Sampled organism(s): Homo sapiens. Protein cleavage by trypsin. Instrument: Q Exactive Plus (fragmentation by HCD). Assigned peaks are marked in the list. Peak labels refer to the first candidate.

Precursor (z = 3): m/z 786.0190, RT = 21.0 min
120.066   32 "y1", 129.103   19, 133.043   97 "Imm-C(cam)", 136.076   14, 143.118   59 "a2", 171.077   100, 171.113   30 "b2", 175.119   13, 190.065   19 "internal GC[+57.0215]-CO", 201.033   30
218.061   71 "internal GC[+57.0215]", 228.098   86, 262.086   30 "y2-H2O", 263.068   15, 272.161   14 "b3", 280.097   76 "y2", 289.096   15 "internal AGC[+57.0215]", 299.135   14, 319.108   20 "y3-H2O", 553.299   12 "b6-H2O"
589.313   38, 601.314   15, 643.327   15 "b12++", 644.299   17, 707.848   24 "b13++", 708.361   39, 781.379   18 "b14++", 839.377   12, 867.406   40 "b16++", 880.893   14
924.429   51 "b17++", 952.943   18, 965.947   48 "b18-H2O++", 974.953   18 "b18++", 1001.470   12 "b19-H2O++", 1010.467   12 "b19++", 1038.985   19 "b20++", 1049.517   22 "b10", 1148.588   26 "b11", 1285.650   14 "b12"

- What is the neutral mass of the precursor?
  Using (m/z − 1.00728) × 3, the mass is 2355.035 Da.

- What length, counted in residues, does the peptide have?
  Residues: 22.

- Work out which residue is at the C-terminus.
  T, that is, threonine.

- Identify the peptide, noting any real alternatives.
  1. GLTEGLHGFHVHEFGDNTAGC[+57.0215]T: 0.99